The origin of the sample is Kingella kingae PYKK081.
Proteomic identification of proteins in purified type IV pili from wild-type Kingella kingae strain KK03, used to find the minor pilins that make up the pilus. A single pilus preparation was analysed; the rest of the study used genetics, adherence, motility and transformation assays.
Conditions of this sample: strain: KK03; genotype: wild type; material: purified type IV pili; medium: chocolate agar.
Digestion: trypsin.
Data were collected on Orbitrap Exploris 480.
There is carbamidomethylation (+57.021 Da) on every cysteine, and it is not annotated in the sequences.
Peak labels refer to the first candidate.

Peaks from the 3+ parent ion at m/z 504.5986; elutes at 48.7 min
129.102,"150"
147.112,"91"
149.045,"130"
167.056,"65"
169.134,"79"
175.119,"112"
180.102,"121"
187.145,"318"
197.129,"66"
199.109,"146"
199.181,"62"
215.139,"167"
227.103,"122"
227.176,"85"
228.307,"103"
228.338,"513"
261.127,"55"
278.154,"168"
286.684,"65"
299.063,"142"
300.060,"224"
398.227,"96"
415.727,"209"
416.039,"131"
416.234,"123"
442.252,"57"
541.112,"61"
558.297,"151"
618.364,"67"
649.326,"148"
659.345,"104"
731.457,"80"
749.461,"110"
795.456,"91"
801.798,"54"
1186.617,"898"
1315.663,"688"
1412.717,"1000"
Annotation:
175.119	y1+
286.684	y4++
415.727	y6++
558.297	y9++
1186.617	y10+
1315.663	y11+
1412.717	y12+
197.129	b2+
442.252	y3-NH3+
649.326	y11-H2O++
169.134	a2+
199.109	internal PE-CO
227.103	internal PE
Top candidate: VPEAGIDEELQRR, 99%
PTMs: none; Formula: C63H106N20O23; Precursor error: +0.0 ppm; Protein match: Peptidyl-prolyl cis-trans isomerase SurA (NCTC10529_00212, A0AAX2J157); Position in protein: 91-103; Organism: Kingella kingae; Residues the ladder does not order: G5-D7, L10-R12